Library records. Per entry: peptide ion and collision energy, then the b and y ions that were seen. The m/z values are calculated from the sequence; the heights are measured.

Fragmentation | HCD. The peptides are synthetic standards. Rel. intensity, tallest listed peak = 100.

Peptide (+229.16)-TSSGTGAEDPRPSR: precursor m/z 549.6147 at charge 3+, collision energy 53
175.12 70 y1
180.11 2 y3^2+
258.16 8 y4^2+
262.15 7 y2
306.68 88 y5^2+
331.22 16 b1
359.20 100 y3
418.25 14 b2
505.28 10 b3
562.30 9 b4
612.36 3 y5
663.35 5 b5
720.37 7 b6
791.41 2 b7

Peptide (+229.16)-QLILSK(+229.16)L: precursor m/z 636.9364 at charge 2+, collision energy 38
358.23 100 b1
471.31 84 b2
489.36 22 y2
571.39 33 b6^2+
576.39 64 y3
584.40 79 b3
689.48 71 y4
697.48 44 b4
784.51 20 b5
802.56 47 y5
915.64 44 y6

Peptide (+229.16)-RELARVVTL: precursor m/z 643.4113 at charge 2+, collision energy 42
132.10 20 y1
233.15 68 y2
386.27 40 b1
428.27 100 b5^2+
477.81 27 b6^2+
515.31 17 b2
527.34 28 b7^2+
577.86 37 b8^2+
628.40 8 b3
658.42 22 y6
699.44 20 b4
771.51 28 y7
855.54 5 b5
900.55 40 y8

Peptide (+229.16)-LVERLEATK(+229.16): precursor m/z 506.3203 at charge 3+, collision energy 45
239.17 3 y2^2+
339.21 1 y4^2+
343.25 100 b1
364.24 24 b4^2+
376.28 64 y1
442.32 84 b2
473.80 10 y6^2+
477.32 55 y2
485.30 12 b6^2+
520.82 3 b7^2+
538.32 3 y7^2+
548.36 53 y3
571.37 47 b3
587.85 7 y8^2+
677.40 27 y4
727.47 2 b4
790.49 18 y5
969.59 3 b6
1141.68 1 b8
1174.70 1 y8

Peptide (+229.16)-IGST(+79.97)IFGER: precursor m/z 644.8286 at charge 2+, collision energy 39
175.12 100 y1
304.16 7 y2
343.25 55 b1
361.18 22 y3
400.28 25 b2
487.31 13 b3
508.25 28 y4
621.34 37 y5
668.32 2 b4
985.50 4 b7
1114.54 2 b8

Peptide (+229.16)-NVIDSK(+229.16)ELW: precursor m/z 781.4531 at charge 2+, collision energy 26
344.21 15 b1
443.28 19 b2
556.37 14 b3
558.34 6 b6^2+
622.87 50 b7^2+
671.39 69 b4
679.41 100 b8^2+
758.42 7 b5
804.48 3 y4
891.51 71 y5
1006.54 18 y6
1119.62 29 y7
1218.69 14 y8

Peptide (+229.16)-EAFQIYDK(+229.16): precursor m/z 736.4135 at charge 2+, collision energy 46
359.21 100 b1
376.28 50 y1
430.25 78 b2
491.30 11 y2
577.32 51 b3
654.37 14 y3
705.38 44 b4
767.45 5 y4
818.46 4 b5
1096.55 1 b7